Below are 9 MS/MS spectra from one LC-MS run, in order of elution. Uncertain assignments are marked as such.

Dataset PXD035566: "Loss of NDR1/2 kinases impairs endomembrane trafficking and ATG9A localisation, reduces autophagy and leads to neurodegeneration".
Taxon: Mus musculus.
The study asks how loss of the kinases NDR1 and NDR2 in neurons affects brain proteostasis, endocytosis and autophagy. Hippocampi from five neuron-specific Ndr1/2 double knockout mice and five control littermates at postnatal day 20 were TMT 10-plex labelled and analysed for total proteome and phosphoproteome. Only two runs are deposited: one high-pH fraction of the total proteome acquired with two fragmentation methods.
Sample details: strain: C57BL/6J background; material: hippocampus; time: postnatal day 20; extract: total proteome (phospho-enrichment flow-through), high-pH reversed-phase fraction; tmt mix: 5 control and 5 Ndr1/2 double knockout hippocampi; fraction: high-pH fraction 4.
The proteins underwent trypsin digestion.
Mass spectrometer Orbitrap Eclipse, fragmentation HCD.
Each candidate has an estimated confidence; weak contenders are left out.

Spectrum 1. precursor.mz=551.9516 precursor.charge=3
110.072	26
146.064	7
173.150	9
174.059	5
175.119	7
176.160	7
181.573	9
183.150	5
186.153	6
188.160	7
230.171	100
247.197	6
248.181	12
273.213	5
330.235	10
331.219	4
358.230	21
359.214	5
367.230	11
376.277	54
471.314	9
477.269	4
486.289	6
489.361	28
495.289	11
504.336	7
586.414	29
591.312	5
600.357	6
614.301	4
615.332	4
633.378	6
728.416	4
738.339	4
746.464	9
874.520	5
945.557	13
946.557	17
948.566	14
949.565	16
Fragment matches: 110.072 is imm H; 146.064 is a1; 174.059 is b1; 230.171 is cleaved tag; 358.230 is y4 2+; 376.277 is y1; 489.361 is y2; 495.289 is y7-NH3 2+; 586.414 is y3; 738.339 is b7-CH4SO
Candidate sequences:
#1 [Acetyl]-MM[Oxidation]NGRPGHEPLK[TMT6plex]: moderate, 80%
#2 [Acetyl]-M[Oxidation]MNGRPGHEPLK[TMT6plex]: very low, 10%
The site of the modification is ambiguous.

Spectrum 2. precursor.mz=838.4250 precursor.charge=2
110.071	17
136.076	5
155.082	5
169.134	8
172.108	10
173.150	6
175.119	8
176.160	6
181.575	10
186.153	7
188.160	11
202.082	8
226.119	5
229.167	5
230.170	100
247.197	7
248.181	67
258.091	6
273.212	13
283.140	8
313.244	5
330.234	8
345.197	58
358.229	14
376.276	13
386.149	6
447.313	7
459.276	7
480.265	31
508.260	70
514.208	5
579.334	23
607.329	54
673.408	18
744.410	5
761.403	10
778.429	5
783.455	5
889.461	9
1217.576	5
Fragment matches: 175.119 is y1; 230.170 is cleaved tag; 330.234 is a1; 358.229 is b1; 459.276 is b2; 744.410 is b5; 1217.576 is y10
Candidate sequences:
#1 [TMT6plex]-QTPTSPC[Carbamidomethyl]QQLMR: high, 90%

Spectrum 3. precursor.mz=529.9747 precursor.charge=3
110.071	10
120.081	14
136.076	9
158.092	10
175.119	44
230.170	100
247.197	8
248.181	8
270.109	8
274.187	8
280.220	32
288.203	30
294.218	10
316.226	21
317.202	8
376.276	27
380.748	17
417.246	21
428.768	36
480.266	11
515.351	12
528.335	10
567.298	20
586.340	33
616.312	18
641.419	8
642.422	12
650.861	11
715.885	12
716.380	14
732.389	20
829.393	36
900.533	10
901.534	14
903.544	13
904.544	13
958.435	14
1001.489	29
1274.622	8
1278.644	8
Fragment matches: 158.092 is y1-NH3; 175.119 is y1; 230.170 is cleaved tag; 270.109 is internal-PGD; 288.203 is y2; 294.218 is b1 2+; 417.246 is y3; 428.768 is b4 2+; 586.340 is b7 2+; 650.861 is b8 2+; 732.389 is y6; 1001.489 is y9
Candidate sequences:
#1 [TMT6plex]-K[TMT6plex]PGDLSDELR: very high, 99%

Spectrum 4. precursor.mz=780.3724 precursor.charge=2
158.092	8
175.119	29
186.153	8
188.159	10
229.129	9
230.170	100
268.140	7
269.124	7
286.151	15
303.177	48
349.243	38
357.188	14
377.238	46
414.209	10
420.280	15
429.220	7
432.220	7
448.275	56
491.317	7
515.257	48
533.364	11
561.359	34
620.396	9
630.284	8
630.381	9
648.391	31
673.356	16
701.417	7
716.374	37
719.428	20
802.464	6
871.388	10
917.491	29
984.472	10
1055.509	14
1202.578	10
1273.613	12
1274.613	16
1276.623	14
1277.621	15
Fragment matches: 158.092 is y1-NH3; 175.119 is y1; 230.170 is cleaved tag; 286.151 is y2-NH3; 303.177 is y2; 349.243 is a1; 377.238 is b1; 414.209 is y3-H2O; 420.280 is a2; 432.220 is y3; 448.275 is b2; 515.257 is y4-CH4SO; 533.364 is a3; 561.359 is b3; 620.396 is a4; 630.284 is y5-CH4SO; 630.381 is b4-H2O; 648.391 is b4; 701.417 is b5-H2O; 719.428 is b5; 802.464 is b6-CH4SO; 917.491 is b7-CH4SO
Candidate sequences:
#1 [TMT6plex]-FALSAM[Oxidation]DM[Oxidation]EQR: very high, 99%

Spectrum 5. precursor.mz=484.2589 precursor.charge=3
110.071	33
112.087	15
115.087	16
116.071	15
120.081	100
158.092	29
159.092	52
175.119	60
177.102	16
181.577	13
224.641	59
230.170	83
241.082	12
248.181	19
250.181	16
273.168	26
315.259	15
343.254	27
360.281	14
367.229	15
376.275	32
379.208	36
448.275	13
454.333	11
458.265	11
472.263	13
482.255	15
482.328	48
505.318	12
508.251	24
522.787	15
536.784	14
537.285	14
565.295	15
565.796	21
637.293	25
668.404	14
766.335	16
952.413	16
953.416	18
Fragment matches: 112.087 is imm R-NH3; 120.081 is imm F; 158.092 is y1-NH3; 159.092 is imm W; 175.119 is y1; 230.170 is cleaved tag; 250.181 is b2 2+; 315.259 is a1; 343.254 is b1; 379.208 is y3; 472.263 is b5 2+; 482.328 is b2-NH3; 508.251 is y4; 536.784 is b6 2+; 537.285 is b6 2+ M+1; 565.295 is b7 2+; 637.293 is y5; 668.404 is b3-NH3; 766.335 is y6; 952.413 is y7; 953.416 is y7 M+1
Candidate sequences:
#1 [TMT6plex]-LRWEEEGFR: very high, 99%

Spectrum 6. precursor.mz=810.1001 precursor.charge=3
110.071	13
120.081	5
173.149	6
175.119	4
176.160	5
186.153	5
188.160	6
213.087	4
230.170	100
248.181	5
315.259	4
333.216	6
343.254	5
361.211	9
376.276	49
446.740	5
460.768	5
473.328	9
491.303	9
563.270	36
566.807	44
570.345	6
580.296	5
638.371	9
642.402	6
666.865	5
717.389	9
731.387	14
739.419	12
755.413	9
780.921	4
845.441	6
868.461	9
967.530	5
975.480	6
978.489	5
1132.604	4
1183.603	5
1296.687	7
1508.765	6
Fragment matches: 120.081 is imm F; 213.087 is internal-PD; 230.170 is cleaved tag; 333.216 is a1; 361.211 is b1; 376.276 is y1; 460.768 is b4 2+; 491.303 is y2; 563.270 is b3; 566.807 is b6 2+; 570.345 is internal-DK[TMT6plex]P; 638.371 is y3; 666.865 is b8 2+; 731.387 is b9 2+; 739.419 is y4; 780.921 is b10 2+; 845.441 is b11 2+; 868.461 is y5; 967.530 is y6; 1132.604 is b6; 1183.603 is y8; 1296.687 is y9; 1508.765 is y11
Candidate sequences:
#1 [TMT6plex]-MSDK[TMT6plex]PDLSEVETFDK[TMT6plex]: very high, 99%

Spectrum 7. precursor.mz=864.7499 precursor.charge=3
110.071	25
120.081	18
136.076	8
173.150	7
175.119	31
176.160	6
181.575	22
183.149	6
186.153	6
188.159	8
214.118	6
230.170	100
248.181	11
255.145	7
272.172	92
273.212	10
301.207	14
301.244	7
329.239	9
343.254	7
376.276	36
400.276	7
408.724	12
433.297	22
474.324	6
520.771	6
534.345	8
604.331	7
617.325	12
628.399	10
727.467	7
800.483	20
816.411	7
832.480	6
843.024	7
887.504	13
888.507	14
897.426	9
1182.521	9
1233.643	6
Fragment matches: 120.081 is imm F; 175.119 is y1; 230.170 is cleaved tag; 408.724 is b5 2+; 617.325 is b9 2+; 897.426 is y7; 1182.521 is y10-CH4SO; 1233.643 is b9
Candidate sequences:
#1 [TMT6plex]-SVREDGVFNISM[Oxidation]DNTC[Carbamidomethyl]SLFR: low, 60%
#2 anything else: low, 40%

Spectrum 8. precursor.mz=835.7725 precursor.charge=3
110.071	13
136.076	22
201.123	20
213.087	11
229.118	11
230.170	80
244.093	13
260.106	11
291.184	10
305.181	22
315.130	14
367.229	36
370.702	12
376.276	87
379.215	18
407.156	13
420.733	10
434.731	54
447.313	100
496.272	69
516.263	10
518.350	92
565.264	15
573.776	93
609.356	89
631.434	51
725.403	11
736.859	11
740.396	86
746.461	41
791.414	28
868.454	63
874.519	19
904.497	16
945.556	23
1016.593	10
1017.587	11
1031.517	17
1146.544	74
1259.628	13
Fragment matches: 110.071 is imm H; 136.076 is imm Y; 201.123 is internal-DL-CO; 229.118 is internal-DL; 230.170 is cleaved tag; 244.093 is internal-QD; 260.106 is internal-MQ; 305.181 is b3 2+; 315.130 is internal-AQD; 367.229 is b1; 370.702 is b4 2+; 376.276 is y1; 407.156 is internal-QYD; 434.731 is b5 2+; 447.313 is y2; 496.272 is b2; 516.263 is b6 2+; 518.350 is y3; 565.264 is b7-NH3 2+; 573.776 is b7 2+; 609.356 is b3; 631.434 is y4; 740.396 is b4; 746.461 is y5; 868.454 is b5; 874.519 is y6; 945.556 is y7; 1016.593 is y8; 1031.517 is b6; 1146.544 is b7; 1259.628 is b8
Candidate sequences:
#1 [TMT6plex]-HELMQYDLETAAQDLAAK[TMT6plex]: very high, 99%

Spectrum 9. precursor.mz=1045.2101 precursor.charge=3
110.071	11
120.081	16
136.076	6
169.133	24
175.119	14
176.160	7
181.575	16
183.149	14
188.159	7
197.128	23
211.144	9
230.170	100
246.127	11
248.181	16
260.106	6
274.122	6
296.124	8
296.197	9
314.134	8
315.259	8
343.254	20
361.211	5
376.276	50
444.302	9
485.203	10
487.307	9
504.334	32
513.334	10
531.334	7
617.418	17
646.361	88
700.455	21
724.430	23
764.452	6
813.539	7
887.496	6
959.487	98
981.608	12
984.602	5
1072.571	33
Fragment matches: 169.133 is internal-PV-CO; 183.149 is internal-IP-CO; 197.128 is internal-PV; 211.144 is internal-IP; 230.170 is cleaved tag; 246.127 is internal-C[Carbamidomethyl]L-CO; 260.106 is internal-VC[Carbamidomethyl]; 274.122 is internal-C[Carbamidomethyl]L; 296.124 is internal-DPT-H2O; 296.197 is internal-PVV; 314.134 is internal-DPT; 315.259 is a1; 343.254 is b1; 376.276 is y1; 444.302 is b2; 487.307 is y2-NH3; 504.334 is y2; 531.334 is b3; 617.418 is y3; 646.361 is b4; 700.455 is y4-CH4SO; 764.452 is y4; 813.539 is y5-CH4SO; 959.487 is b7; 984.602 is y7-CH4SO; 1072.571 is b8
Candidate sequences:
#1 [TMT6plex]-LTSDPTDIPVVC[Carbamidomethyl]LESDNGNIM[Oxidation]IQK[TMT6plex]: high, 90%